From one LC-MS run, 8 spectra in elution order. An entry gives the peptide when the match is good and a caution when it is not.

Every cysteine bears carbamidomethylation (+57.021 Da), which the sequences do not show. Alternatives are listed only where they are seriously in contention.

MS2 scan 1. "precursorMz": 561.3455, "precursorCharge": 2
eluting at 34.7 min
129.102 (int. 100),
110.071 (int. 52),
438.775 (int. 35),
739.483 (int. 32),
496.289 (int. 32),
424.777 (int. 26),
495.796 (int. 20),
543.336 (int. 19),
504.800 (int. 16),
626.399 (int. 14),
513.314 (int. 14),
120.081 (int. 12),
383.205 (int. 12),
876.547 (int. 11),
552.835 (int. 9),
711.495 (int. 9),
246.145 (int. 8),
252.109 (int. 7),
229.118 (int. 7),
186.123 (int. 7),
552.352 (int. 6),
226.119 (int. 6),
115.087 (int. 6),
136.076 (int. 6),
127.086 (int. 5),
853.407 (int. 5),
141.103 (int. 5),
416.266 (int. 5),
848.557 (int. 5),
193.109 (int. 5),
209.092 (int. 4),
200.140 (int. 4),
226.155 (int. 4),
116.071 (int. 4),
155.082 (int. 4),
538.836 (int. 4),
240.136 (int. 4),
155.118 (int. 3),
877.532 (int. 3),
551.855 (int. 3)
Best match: KRIDIIHNL
P(correct): 0.90
Could also be: nothing close
Precursor error: +4.2 ppm; Protein: YEATS domain-containing protein 2 (YEATS2, Q9ULM3); Species: Homo sapiens
Peaks accounted for: 110.07 (immonium H) | 229.12 (y2-NH3) | 240.14 (y4-NH3²⁺) | 246.15 (y2) | 252.11 (internal-HN) | 383.21 (y3) | 438.78 (b7²⁺) | 495.80 (b8²⁺) | 496.29 (y4) | 513.31 (b4) | 552.84 (parent-NH3²⁺) | 626.40 (b5) | 739.48 (b6) | 876.55 (b7)

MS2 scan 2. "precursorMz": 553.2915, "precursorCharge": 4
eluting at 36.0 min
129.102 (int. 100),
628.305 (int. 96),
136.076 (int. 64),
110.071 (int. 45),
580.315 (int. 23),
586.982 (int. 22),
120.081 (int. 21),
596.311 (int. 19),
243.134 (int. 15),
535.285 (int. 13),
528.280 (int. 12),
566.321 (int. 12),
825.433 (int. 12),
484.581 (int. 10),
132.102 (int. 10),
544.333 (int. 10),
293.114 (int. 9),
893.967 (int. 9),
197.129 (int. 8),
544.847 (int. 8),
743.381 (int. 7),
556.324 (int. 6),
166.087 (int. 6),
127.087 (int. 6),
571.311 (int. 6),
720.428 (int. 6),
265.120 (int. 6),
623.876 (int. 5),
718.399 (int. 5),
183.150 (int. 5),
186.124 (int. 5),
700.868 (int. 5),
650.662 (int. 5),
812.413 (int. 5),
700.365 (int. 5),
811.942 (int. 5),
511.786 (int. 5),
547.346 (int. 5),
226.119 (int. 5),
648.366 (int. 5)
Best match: LERGGDPSKEPERVVHYEI
P(correct): 0.90
Could also be: nothing close
Precursor error: +10.9 ppm; Protein: NADH dehydrogenase [ubiquinone] 1 beta subcomplex subunit 8, mitochondrial (NDUFB8, O95169); Species: Homo sapiens
Peaks accounted for: 110.07 (immonium H) | 132.10 (y1) | 136.08 (immonium Y) | 243.13 (b2) | 265.12 (internal-YE-CO) | 293.11 (internal-YE) | 484.58 (b13³⁺) | 528.28 (y13³⁺) | 571.31 (y9²⁺) | 596.31 (b16³⁺) | 628.31 (b6) | 650.66 (b17³⁺) | 718.40 (internal-PERVVH) | 743.38 (y12²⁺) | 825.43 (b15²⁺) | 893.97 (b16²⁺)

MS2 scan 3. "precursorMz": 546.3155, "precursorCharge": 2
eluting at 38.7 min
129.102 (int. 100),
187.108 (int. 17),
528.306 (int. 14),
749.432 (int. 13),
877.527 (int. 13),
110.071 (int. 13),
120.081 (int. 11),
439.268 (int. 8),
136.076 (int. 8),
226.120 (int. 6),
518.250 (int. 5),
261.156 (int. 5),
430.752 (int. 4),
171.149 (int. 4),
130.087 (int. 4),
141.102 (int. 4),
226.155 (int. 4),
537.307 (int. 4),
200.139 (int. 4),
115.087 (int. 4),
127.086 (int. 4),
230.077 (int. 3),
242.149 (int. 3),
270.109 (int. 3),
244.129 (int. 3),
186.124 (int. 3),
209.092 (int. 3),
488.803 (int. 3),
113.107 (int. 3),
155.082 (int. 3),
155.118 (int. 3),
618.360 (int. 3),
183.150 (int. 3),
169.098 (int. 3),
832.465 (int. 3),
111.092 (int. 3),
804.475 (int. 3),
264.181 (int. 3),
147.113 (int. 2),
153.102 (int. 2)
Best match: DVKGRIYQL
P(correct): 0.85
Could also be: nothing close
Precursor error: +2.7 ppm; Protein: Condensin complex subunit 1 (NCAPD2, Q15021); Species: Homo sapiens
Peaks accounted for: 136.08 (immonium Y) | 187.11 (a2) | 242.15 (y2-H2O) | 430.75 (y7-NH3²⁺) | 439.27 (y7²⁺) | 488.80 (y8²⁺) | 537.31 (parent-H2O²⁺) | 749.43 (y6) | 804.48 (a7) | 832.47 (b7) | 877.53 (y7)

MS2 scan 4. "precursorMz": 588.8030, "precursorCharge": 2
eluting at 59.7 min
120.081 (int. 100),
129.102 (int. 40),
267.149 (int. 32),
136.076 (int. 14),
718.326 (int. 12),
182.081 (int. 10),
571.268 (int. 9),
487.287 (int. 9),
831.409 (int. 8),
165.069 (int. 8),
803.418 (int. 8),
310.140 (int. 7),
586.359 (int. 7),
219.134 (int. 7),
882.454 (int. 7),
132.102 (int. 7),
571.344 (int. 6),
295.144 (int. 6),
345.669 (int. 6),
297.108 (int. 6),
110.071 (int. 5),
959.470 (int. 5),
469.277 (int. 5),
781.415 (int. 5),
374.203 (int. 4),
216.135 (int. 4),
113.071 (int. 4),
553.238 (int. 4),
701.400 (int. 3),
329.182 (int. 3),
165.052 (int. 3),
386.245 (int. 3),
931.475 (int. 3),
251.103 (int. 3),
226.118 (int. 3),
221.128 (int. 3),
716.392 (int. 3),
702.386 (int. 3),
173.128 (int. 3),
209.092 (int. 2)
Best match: FFTGSKLVDY
P(correct): 0.70
Could also be: nothing close
Peaks accounted for: 120.08 (immonium F) | 136.08 (immonium Y) | 182.08 (y1) | 216.14 (internal-SK) | 267.15 (a2) | 295.14 (b2) | 297.11 (y2) | 374.20 (internal-TGSK) | 781.42 (b7) | 882.45 (y8)

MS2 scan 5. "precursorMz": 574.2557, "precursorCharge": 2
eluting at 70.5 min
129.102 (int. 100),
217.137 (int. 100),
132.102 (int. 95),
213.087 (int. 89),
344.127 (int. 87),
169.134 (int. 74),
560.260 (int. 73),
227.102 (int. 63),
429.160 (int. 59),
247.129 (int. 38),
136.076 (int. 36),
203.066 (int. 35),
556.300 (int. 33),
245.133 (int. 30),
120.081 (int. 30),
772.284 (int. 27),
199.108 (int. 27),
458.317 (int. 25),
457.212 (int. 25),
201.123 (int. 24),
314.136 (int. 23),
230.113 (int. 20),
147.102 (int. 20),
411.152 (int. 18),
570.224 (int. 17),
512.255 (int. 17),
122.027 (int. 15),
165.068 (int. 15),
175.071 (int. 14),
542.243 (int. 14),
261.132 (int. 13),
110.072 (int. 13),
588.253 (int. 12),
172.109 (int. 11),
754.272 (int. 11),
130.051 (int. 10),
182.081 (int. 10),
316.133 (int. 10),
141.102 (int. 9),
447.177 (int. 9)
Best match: IMPDMPESDL
P(correct): 0.95
Could also be: nothing close
Precursor error: +2.7 ppm; Protein: Sodium-dependent neutral amino acid transporter B(0)AT2 (SLC6A15, Q9H2J7); Species: Homo sapiens
Peaks accounted for: 132.10 (y1) | 217.14 (a2) | 245.13 (b2) | 247.13 (y2) | 314.14 (internal-PES) | 344.13 (internal-MPD) | 429.16 (internal-PESD) | 457.21 (b4) | 542.24 (y5-H2O) | 560.26 (y5) | 570.22 (internal-PDMPE) | 588.25 (b5)

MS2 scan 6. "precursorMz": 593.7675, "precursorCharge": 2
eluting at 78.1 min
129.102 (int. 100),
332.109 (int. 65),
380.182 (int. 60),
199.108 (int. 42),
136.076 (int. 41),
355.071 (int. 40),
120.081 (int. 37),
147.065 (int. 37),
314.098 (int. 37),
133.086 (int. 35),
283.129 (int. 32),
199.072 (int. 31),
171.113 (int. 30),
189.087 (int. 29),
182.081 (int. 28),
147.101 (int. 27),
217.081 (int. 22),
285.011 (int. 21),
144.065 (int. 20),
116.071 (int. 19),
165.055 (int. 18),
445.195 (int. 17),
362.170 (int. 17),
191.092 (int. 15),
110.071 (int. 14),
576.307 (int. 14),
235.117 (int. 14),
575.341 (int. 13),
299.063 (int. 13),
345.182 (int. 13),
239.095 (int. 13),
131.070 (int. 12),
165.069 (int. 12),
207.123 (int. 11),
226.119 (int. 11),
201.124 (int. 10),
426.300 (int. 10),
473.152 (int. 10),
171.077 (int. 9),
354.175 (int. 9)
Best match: DTDLFSQPTY
P(correct): 0.98
Could also be: nothing close
Precursor error: +1.2 ppm; Protein: Diacylglycerol kinase epsilon (DGKE, P52429); Species: Homo sapiens
Peaks accounted for: 120.08 (immonium F) | 136.08 (immonium Y) | 171.11 (internal-PT-CO) | 182.08 (y1) | 189.09 (a2) | 199.07 (b2-H2O) | 199.11 (internal-PT) | 217.08 (b2) | 226.12 (internal-QP) | 283.13 (y2) | 314.10 (b3-H2O) | 332.11 (b3) | 362.17 (y3-H2O) | 380.18 (y3) | 445.20 (b4)

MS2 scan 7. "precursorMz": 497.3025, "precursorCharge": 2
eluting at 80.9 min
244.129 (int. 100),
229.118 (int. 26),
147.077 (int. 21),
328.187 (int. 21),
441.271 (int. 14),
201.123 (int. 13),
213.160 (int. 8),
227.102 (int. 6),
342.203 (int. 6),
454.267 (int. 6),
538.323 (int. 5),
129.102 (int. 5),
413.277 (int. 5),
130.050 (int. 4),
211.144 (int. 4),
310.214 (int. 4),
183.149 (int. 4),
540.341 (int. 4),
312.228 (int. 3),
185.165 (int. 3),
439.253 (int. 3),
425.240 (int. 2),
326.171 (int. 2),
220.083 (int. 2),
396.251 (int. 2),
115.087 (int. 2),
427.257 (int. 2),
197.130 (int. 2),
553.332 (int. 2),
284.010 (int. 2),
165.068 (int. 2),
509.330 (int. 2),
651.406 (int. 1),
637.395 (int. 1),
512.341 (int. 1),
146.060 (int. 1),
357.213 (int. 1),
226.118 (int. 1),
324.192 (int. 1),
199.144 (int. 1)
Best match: VEVLVPLPQ
P(correct): 0.50
Could also be: VEVIVPLPQ 0.50
The I/L forms fit the peaks equally well.
Peaks accounted for (top candidate): 130.05 (y1-NH3) | 147.08 (y1) | 183.15 (internal-PL-CO) | 185.17 (internal-VL-CO) | 197.13 (internal-VP) | 201.12 (a2) | 211.14 (internal-PL) | 213.16 (internal-VL) | 226.12 (y2-H2O) | 227.10 (y2-NH3) | 229.12 (b2) | 244.13 (y2) | 310.21 (internal-LVP) | 312.23 (internal-VLV) | 324.19 (internal-EVL-H2O) | 328.19 (b3) | 342.20 (internal-EVL) | 357.21 (y3) | 413.28 (a4) | 441.27 (b4) | 454.27 (y4) | 512.34 (a5) | 540.34 (b5) | 553.33 (y5) | 637.40 (b6)

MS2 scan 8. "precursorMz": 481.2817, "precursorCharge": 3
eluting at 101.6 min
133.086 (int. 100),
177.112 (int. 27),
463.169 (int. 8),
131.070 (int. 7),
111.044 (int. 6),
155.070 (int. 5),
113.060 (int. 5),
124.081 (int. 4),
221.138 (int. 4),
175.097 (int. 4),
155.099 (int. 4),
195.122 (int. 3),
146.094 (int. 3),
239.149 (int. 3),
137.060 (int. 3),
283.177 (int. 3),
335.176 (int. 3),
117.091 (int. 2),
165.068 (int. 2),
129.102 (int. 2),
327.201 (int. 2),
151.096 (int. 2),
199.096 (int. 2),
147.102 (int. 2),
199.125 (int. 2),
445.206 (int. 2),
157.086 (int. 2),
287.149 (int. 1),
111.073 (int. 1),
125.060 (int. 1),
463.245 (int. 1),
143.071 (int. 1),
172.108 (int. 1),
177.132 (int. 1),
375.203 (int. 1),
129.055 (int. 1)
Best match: none found

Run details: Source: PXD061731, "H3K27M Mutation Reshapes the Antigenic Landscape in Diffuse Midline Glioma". The sample material stems from Homo sapiens. The study asks how the H3K27M histone mutation shapes HLA class I peptide presentation in paediatric diffuse midline glioma. Patient-derived H3K27M-mutant cell lines and isogenic lines with the mutant allele knocked out were profiled by immunopeptidomics, basal and after IFN-gamma stimulation. This subset holds the untreated BT245 parental and knockout samples, each as two acetonitrile fraction pools. Cell pellets lysed in CHAPS buffer; HLA-I complexes immunoprecipitated with W6/32 on magnetic protein A beads; acid elution, C18 cleanup, stepwise acetonitrile fractions pooled into three pools; nanoLC C18 90-min gradient, Orbitrap Exploris 480 DDA, HCD. Sample details: strain: BT245; material: cells; genotype: H3K27M knockout (mutant H3F3A allele disrupted); health: diffuse midline glioma, H3K27-altered; treatment: untreated; medium: tumour stem medium; extract: HLA class I immunoprecipitation (W6/32). Protease digestion: not performed. Fragmentation by HCD; spectra measured on Orbitrap Exploris 480.